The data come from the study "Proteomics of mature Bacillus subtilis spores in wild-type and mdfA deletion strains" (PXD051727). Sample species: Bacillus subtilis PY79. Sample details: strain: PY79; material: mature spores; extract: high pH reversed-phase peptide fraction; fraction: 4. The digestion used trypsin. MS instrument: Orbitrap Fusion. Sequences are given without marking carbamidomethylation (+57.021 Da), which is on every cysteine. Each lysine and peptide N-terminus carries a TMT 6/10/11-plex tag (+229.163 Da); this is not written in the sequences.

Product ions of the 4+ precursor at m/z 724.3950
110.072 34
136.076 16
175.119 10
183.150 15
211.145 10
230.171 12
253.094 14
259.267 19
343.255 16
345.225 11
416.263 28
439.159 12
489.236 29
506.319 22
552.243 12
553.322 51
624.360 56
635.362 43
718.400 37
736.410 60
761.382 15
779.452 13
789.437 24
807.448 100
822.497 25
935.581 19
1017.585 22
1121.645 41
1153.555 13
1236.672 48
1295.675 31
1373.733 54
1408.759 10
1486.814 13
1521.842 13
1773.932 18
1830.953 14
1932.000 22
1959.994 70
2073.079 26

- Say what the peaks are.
  immonium H at 110.072, immonium Y at 136.076, y1 at 175.119, internal-PL-CO at 183.150, internal-PL at 211.145, cleaved tag at 230.171, internal-HN[Deamidated] at 253.094, b1 at 343.255, y3 at 345.225, y4 at 416.263, internal-HN[Deamidated]GE at 439.159, internal-PLYD at 489.236, b2 at 506.319, y5 at 553.322, y6 at 624.360, b3 at 635.362, b4-H2O at 718.400, b4 at 736.410, a5 at 779.452, b5-H2O at 789.437, b5 at 807.448, y8 at 822.497, y9 at 935.581, b7 at 1017.585, y11 at 1121.645, y12 at 1236.672, b9 at 1295.675, y13 at 1373.733, b10 at 1408.759, y14 at 1486.814, b11 at 1521.842, b13 at 1773.932, b14 at 1830.953, a15 at 1932.000, b15 at 1959.994, b16 at 2073.079

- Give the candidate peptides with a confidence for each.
  * LYETAPLYDILHN[Deamidated]GELVVAHAGIR, 99%

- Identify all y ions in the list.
  y1, y3, y4, y5, y6, y8, y9, y11, y12, y13 and y14.

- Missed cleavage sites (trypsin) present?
  No missed sites.

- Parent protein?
  Bis(5'-nucleosyl)-tetraphosphatase PrpE [asymmetrical] (prpE, O31614), residues 120 to 143.

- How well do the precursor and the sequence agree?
  The deviation from the calculated m/z of 724.3958 is -1.1 ppm.